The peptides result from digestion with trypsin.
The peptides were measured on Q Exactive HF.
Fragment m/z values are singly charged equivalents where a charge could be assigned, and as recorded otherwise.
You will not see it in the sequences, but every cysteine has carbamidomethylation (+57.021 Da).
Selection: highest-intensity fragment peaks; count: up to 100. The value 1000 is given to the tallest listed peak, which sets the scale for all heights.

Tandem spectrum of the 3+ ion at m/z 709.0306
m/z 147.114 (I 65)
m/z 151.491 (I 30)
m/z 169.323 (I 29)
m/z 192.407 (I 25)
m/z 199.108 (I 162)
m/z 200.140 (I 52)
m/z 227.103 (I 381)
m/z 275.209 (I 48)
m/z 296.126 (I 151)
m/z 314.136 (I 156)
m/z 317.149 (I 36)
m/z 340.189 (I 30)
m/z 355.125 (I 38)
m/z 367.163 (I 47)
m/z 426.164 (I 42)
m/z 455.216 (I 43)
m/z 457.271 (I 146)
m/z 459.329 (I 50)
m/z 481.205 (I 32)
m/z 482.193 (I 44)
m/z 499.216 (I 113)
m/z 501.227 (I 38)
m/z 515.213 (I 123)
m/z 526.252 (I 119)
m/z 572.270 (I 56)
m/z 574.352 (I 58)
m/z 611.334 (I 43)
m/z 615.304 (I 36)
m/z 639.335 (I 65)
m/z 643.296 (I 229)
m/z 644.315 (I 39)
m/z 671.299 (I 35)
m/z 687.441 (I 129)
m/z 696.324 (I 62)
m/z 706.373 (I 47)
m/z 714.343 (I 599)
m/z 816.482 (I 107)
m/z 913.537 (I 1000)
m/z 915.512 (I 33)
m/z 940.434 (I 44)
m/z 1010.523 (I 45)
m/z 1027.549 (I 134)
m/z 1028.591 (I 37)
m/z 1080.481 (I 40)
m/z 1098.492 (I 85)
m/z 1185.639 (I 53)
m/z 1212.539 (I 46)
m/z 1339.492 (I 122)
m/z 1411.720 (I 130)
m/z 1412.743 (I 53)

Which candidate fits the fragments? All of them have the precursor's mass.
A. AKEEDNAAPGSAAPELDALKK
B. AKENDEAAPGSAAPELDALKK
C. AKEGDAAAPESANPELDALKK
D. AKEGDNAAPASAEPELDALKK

C.

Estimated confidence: very high
What each peak is:
y1 147.11
internal PE-CO 199.11
b2 200.14
internal PE 227.10
y2 275.21
internal PES-H2O 296.13
internal PES 314.14
internal PEL 340.19
internal PELD 455.22
y8 2+ 457.27
y4 459.33
internal PESAN 499.22
b5 501.23
internal PELDA 526.25
b6 572.27
y5 574.35
internal PELDAL 639.34
b7 643.30
y6 687.44
b8-H2O 696.32
y13 2+ 706.37
b8 714.34
y7 816.48
y8 913.54
b10 940.43
b12-H2O 1080.48
b12 1098.49
y11 1185.64
b13 1212.54
y13 1411.72